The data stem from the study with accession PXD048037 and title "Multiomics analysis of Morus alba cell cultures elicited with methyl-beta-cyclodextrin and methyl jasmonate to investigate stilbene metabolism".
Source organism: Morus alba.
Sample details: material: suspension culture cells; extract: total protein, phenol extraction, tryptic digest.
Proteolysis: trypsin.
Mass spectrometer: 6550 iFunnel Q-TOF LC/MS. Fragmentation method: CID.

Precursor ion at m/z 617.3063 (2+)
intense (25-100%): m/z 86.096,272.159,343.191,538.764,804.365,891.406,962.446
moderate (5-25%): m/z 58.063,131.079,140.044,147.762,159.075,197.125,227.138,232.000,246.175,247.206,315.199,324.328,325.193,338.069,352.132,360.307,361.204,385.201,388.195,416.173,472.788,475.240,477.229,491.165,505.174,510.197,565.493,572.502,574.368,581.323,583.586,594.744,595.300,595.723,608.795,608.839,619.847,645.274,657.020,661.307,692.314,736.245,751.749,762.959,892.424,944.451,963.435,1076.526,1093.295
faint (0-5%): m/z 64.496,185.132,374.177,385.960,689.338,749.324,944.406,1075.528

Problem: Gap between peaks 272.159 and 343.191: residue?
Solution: That is a gap of 71.032, so it matches alanine (A) (residue mass 71.037).

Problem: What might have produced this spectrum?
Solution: SALASDNVDDVK, 99%

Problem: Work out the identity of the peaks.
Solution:
ion	m/z
b3	272.159
imm L/I	86.096
y8	891.406
y9	962.446
b4	343.191
y7	804.365
a2	131.079
b2	159.075
a4	315.199
SDNV internal	416.173
precursor-NH3++	608.795
y3	361.204
b4-H2O	325.193
y2	246.175
y10	1075.528
y9-H2O	944.406
y6	689.338

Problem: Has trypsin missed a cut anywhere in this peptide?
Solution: None were missed.

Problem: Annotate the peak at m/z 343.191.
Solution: At m/z 343.191: b4, corresponding to the first 4 residues (SALA), charge 1+.